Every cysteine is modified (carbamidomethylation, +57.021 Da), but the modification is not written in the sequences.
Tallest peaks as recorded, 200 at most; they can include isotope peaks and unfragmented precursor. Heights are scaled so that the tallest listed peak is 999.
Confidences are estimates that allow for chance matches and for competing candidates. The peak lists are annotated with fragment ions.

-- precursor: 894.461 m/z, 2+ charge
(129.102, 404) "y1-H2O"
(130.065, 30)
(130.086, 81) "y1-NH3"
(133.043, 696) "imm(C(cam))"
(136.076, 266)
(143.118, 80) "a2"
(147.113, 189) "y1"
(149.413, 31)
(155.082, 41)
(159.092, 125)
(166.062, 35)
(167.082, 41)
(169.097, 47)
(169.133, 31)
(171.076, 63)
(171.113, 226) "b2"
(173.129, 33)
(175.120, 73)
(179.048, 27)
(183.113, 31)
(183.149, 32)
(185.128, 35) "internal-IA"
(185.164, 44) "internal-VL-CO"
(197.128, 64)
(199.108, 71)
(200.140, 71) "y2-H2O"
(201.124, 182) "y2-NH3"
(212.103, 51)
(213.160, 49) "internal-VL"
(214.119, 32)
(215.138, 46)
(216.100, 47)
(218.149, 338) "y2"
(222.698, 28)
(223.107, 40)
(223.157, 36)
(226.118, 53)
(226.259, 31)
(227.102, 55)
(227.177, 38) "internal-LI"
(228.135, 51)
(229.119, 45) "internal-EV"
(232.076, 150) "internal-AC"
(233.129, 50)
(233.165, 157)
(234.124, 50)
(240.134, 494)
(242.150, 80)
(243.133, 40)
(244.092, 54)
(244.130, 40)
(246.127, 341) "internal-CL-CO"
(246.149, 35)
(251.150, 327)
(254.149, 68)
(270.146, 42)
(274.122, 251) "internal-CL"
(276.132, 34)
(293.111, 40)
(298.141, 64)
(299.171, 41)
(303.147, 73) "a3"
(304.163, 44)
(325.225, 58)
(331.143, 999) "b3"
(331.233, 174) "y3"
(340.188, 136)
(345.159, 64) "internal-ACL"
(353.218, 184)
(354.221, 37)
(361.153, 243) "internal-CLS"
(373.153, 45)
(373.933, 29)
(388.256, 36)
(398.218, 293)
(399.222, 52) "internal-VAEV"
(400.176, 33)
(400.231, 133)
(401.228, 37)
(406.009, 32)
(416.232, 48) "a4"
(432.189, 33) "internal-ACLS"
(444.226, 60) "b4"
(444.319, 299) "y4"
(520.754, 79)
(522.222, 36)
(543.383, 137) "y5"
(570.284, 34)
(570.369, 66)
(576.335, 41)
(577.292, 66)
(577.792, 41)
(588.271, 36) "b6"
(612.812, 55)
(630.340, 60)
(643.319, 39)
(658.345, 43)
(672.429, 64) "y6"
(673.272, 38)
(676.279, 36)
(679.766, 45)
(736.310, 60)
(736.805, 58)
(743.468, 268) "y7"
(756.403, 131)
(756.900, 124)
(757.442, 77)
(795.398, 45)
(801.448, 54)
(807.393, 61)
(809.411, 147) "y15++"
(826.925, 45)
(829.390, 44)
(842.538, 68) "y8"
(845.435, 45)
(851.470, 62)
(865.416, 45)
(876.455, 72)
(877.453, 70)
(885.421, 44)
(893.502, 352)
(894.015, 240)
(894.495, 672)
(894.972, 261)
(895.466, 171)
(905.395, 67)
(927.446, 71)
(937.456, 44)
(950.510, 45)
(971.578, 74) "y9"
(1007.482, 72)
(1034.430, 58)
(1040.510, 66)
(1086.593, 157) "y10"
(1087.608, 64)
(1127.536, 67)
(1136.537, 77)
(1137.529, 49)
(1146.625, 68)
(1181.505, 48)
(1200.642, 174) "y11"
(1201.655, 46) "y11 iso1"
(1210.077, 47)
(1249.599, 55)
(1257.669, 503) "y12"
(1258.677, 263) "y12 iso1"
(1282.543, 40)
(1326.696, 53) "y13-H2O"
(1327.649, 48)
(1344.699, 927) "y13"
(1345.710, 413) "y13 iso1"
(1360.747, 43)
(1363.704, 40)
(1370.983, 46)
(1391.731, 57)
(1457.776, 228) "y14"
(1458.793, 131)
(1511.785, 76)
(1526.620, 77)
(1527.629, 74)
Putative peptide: VACLSGNDEVAEVLIAK
Conf.: secure, 99%
Modifications: only the fixed ones
Chemical formula: C76H130N20O27S
Calculated mass: 1786.9135 Da
Intensity explained: 49%
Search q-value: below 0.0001
Protein: Fibronectin type 3 and ankyrin repeat domains protein 1 (NEMVEDRAFT_v1g171519, A7SK80)
Position in protein: 248-264
Taxon: Nematostella vectensis
Measured neutral mass: 1786.907 Da

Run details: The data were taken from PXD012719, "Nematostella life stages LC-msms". In terms of species, the sample is from Nematostella vectensis. The proteins underwent trypsin digestion. Instrument: Q Exactive (fragmentation by HCD).